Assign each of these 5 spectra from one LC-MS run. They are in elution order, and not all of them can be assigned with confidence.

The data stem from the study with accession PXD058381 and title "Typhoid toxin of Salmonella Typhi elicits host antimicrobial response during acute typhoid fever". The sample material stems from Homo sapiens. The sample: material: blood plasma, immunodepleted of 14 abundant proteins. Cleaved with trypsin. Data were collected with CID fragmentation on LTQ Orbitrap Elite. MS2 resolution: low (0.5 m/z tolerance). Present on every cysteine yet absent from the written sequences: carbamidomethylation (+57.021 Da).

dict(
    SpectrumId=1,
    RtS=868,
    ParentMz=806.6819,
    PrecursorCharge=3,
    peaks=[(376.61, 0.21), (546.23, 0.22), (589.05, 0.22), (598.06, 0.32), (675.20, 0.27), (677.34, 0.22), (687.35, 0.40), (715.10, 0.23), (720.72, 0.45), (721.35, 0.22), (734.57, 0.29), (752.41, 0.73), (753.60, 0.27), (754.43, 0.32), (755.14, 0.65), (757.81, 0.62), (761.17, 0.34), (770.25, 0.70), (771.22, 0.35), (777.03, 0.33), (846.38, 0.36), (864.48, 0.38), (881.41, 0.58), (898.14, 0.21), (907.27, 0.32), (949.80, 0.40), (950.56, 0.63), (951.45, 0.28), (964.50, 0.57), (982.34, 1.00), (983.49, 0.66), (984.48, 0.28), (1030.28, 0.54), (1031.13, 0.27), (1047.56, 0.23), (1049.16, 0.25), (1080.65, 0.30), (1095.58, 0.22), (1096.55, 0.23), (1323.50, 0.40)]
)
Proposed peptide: (fo)-ETTCSKESNEELTESCETKK
Reliability: 85%
Next best: -
Marked peaks:
y6++: 376.61
b10++: 598.06
y11++: 677.34
y17+++: 687.35
y18+++: 720.72
y12++: 734.57
y6: 752.41
y6 13C: 753.60
y19+++: 754.43
b7-H2O: 846.38
y7: 881.41
y16++: 949.80
y8: 982.34
y8 13C: 983.49
y17++: 1030.28
y18++: 1080.65
y9: 1095.58
b11: 1323.50

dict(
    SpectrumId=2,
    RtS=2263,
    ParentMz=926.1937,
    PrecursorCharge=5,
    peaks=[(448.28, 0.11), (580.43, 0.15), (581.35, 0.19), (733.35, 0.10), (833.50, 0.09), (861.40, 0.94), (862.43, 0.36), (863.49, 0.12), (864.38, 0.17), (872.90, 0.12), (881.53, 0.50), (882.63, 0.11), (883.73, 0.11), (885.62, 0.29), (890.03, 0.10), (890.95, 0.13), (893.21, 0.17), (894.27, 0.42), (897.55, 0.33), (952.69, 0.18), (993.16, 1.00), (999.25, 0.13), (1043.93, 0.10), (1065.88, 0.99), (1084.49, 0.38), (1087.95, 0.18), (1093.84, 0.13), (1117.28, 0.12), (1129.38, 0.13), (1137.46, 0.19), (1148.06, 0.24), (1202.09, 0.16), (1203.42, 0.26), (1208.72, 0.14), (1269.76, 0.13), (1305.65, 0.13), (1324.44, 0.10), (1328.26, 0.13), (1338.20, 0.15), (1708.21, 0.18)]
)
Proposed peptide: AQDEFECANGECINFSLTCDGVPHCKDKSDEKPSYCNSR as its M+2 isotope
Reliability: 55%
Next best: -
Marked peaks:
b18++: 1043.93
y11-H2O: 1324.44

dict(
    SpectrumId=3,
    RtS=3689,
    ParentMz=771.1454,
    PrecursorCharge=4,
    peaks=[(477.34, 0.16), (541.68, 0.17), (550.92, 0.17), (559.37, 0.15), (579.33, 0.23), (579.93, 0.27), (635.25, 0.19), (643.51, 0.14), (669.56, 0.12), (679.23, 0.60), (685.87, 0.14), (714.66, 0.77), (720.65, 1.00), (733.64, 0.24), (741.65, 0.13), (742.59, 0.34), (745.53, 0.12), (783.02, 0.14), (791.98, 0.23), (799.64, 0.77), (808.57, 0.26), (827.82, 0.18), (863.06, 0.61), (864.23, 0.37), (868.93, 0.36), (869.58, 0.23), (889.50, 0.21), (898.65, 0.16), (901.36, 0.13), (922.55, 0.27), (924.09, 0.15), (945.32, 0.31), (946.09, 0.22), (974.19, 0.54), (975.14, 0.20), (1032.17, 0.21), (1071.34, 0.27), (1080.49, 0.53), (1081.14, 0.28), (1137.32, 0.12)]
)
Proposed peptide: IHILPSM(ox)NPDGYEVAAAQGPNKPGYLVGR as its M+1 isotope
Reliability: 80%
Next best: IHILPSM(ox)NPDGYEVAAAQGPN(deam)KPGYLVGR (5%)
Marked peaks, assuming the first:
b4: 477.34
y10++: 550.92
y11++: 579.33
b6-H2O or y12++: 643.51
y13++: 679.23
y14++: 714.66
y21+++: 720.65
b13++: 742.59
b14-H2O++: 783.02
b14++: 791.98
y16++: 799.64
b7: 808.57
b15++: 827.82
b16++: 863.06
y25+++: 868.93
y8: 889.50
b17++: 898.65
b8: 922.55
y18++: 945.32
y19++: 974.19
y21++: 1080.49
y22++: 1137.32

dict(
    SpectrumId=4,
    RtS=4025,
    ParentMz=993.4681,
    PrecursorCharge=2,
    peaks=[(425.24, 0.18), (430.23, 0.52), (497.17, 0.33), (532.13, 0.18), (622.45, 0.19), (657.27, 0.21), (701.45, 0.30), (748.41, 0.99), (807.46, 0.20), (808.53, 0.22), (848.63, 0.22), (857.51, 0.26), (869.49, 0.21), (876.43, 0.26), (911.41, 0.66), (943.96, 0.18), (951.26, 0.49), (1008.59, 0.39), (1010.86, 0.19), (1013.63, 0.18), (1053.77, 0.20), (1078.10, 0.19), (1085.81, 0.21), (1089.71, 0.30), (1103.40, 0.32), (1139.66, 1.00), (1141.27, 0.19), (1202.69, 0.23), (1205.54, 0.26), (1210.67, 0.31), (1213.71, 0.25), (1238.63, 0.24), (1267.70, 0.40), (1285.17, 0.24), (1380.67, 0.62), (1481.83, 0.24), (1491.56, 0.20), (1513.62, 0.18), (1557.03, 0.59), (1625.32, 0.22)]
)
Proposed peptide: (fo)-TSQCTLKEVYGFNPEGK
Reliability: 60%
Next best: TS(fo)QCTLKEVYGFNPEGK (20%)
Marked peaks, assuming the first:
y4: 430.23
b6-H2O: 701.45
y7: 748.41
y15-H2O++: 876.43
y8: 911.41
y10: 1139.66
b10: 1238.63
y11: 1267.70
y12: 1380.67
y13: 1481.83

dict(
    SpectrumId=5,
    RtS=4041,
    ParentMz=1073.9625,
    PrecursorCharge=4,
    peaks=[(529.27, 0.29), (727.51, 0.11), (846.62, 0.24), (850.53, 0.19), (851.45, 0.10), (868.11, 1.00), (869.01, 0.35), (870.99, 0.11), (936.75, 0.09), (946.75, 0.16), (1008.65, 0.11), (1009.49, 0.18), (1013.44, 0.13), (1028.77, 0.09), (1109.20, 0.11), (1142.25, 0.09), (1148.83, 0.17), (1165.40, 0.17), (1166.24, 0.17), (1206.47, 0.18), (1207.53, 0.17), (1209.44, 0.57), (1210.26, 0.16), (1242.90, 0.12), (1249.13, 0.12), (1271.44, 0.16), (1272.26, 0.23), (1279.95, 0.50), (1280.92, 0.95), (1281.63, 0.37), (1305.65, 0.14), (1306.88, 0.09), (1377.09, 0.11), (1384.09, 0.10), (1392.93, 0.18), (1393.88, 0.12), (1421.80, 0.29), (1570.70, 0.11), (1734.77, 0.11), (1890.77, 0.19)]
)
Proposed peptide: no confident match